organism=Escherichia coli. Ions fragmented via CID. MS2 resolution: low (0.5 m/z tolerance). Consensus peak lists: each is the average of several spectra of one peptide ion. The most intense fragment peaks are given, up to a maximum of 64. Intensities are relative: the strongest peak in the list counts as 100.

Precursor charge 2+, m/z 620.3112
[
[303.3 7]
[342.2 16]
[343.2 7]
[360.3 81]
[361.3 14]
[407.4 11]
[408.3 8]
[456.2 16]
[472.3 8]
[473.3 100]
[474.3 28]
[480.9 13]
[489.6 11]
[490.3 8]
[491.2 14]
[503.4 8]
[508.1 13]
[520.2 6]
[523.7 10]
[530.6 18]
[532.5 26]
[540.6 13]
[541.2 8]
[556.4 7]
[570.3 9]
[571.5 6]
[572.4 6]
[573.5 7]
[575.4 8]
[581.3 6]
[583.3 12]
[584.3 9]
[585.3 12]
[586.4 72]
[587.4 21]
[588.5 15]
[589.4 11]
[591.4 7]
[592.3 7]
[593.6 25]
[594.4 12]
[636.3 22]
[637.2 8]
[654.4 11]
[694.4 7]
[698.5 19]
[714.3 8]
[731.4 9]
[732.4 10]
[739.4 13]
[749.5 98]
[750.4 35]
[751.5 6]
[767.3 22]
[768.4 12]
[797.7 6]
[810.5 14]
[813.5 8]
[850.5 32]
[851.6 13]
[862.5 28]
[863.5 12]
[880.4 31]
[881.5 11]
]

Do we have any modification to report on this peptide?
No modifications to list.

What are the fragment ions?
y4	473.3
y6	749.5
y3	360.3
y5	586.4
y6 13C	750.4
y7	850.5
b8	880.4
y4 13C	474.3
b8-H2O	862.5
b6-H2O	636.3
b7	767.3
y5 13C	587.4
y3-H2O	342.2
y3 13C	361.3
b5	491.2
y7 13C	851.6
b8-H2O 13C	863.5
b7 13C	768.4
b8 13C	881.5
b6	654.4
y6-NH3	732.4
y2	303.3

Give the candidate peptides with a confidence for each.
GTCQTYILGQR (prob. 0.99)

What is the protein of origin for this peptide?
Osmotically-inducible putative lipoprotein OsmE (osmE, P0ADB1), residues 66 to 76.

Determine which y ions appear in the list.
y2, y3, y4, y5, y6 and y7.

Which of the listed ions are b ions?
b5, b6, b7 and b8.